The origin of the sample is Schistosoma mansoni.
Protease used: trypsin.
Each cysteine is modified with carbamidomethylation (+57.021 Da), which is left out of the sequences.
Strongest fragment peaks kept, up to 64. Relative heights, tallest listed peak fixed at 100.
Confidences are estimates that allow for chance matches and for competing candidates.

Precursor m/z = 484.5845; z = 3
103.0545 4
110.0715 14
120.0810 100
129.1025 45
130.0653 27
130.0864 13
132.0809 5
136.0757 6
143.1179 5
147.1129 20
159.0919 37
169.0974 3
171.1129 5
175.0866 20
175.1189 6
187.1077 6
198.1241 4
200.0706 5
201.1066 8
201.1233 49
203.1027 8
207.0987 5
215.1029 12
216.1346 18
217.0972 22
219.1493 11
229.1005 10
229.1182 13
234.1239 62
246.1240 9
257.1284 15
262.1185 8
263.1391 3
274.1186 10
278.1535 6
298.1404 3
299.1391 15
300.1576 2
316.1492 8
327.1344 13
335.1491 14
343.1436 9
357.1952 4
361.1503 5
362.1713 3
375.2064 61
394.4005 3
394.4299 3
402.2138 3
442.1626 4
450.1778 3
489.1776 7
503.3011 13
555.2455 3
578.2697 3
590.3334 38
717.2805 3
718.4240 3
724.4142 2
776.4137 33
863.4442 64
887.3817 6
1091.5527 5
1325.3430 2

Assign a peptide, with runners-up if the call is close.
NFVDLSWSKPMK (99%)

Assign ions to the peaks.
y1 147.1129
y2 278.1535
y3 375.2064
y4 503.3011
y5 590.3334
y6 776.4137
y7 863.4442
y9 1091.5527
b2 262.1185
y1-H2O 129.1025
y1-NH3 130.0864
y3-H2O 357.1952
a2 234.1239
VD-CO internal 187.1077
SK-H2O internal 198.1241
PM-CO internal 201.1066
LS internal 201.1233
VD internal 215.1029
SK internal 216.1346
PM internal 229.1005
DL internal 229.1182
SW-CO internal 246.1240
SW internal 274.1186
DLS-H2O internal 298.1404
DLS internal 316.1492
SWS internal 361.1503
FVD internal 362.1713
WSK internal 402.2138
imm. F 120.0810
imm. W 159.0919

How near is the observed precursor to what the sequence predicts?
The calculated value is m/z 484.5832, and the resulting error is +2.6 ppm.